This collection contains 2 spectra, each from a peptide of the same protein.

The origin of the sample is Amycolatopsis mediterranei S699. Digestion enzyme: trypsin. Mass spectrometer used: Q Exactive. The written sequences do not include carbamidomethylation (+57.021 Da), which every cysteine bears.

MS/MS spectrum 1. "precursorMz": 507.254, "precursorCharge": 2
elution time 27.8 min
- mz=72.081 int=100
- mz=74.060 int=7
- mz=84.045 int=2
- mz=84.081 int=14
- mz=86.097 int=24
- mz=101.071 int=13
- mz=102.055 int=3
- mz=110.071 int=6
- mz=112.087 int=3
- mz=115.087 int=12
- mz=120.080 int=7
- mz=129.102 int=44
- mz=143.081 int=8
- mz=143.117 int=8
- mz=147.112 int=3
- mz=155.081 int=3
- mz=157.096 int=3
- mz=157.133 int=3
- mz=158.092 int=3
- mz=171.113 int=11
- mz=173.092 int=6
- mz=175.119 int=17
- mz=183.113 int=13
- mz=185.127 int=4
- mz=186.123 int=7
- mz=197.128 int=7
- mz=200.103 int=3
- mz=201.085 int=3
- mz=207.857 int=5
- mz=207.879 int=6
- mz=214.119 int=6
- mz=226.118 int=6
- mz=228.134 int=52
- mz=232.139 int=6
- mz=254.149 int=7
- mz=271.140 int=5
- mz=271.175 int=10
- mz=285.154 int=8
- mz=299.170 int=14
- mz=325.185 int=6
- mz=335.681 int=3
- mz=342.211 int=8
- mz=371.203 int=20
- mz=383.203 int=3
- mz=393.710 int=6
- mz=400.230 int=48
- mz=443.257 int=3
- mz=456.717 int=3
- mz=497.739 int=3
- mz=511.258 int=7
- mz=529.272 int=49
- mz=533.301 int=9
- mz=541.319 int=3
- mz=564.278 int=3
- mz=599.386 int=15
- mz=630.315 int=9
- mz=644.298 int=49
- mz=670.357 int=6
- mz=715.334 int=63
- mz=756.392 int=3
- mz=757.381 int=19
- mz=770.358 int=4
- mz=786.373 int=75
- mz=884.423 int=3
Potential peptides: {"AGVAADEPAGR": "99%"}
Annotation: 72.081 immonium V | 786.373 y8+ | 715.334 y7+ | 228.134 b3+ | 644.298 y6+ | 529.272 y5+ | 400.230 y4+ | 129.102 GV-CO internal | 175.119 y1+ | 299.170 b4+ | 101.071 a2+ | 115.087 AA-CO internal | 171.113 VA internal | 271.175 a4+ | 143.117 VA-CO internal | 143.081 AA internal | 511.258 y5-H2O+ | 232.139 y2+ | 226.118 PAG internal | 383.203 y4-NH3+ | 112.087 immonium R-NH3 | 158.092 y1-NH3+ | 102.055 immonium E | 157.096 GV internal | 84.045 immonium E-H2O

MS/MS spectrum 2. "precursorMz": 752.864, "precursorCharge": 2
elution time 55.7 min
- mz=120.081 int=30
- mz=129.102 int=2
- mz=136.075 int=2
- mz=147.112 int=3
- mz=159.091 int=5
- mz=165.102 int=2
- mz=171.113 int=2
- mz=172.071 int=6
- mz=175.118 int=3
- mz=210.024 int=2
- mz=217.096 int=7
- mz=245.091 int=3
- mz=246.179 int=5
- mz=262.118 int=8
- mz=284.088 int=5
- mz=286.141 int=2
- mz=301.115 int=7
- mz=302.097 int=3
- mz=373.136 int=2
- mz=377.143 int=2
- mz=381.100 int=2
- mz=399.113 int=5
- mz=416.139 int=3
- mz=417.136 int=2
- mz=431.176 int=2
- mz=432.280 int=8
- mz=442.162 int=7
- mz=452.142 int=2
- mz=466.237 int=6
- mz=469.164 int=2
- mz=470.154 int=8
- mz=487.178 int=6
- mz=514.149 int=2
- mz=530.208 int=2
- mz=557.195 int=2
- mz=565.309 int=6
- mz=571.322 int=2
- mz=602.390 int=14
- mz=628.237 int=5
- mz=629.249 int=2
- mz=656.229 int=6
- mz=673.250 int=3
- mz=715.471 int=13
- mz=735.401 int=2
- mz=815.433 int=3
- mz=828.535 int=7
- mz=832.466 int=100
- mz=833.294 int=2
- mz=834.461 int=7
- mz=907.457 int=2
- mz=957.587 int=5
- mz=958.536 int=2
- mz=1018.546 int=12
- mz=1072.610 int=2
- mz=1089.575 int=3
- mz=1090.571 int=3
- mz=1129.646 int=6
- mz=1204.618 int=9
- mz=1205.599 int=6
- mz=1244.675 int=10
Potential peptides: {"NGEDAWPGIVGFSR": "99%"}
Annotation: 832.466 y8+ | 120.081 immonium F | 1018.546 y9+ | 1204.618 y11+ | 470.154 b5-NH3+ | 301.115 b3+ | 466.237 y4+ | 565.309 y5+ | 656.229 b6-NH3+ | 172.071 b2+ | 487.178 b5+ | 284.088 b3-NH3+ | 159.091 immonium W | 399.113 b4-NH3+ | 1090.571 y10+ 13C | 1089.575 y10+ | 673.250 b6+ | 175.118 y1+ | 815.433 y8-NH3+ | 416.139 b4+ | 302.097 GED internal | 373.136 GEDA internal | 735.401 y7+ | 469.164 b5-H2O+ | 571.322 PGIVGF internal | 171.113 GI internal
Probable co-eluting peptide: FNDGDELLGISVVK, charge 2, m/z 753.39; its peaks: 147.112 y1+ | 246.179 y2+ | 262.118 b2+ | 377.143 b3+ | 432.280 y4+ | 602.390 y6+ | 715.471 y7+ | 1129.646 y11+ | 1244.675 y12+

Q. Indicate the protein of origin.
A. Magnesium chelatase subunit ChlI (RAM_25115, A0A9R0NZH4).

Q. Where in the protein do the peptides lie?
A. NGEDAWPGIVGFSR (39-52), AGVAADEPAGR (424-434).

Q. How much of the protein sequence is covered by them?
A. Residues covered: 25; residues in the protein: 465; coverage: 5%.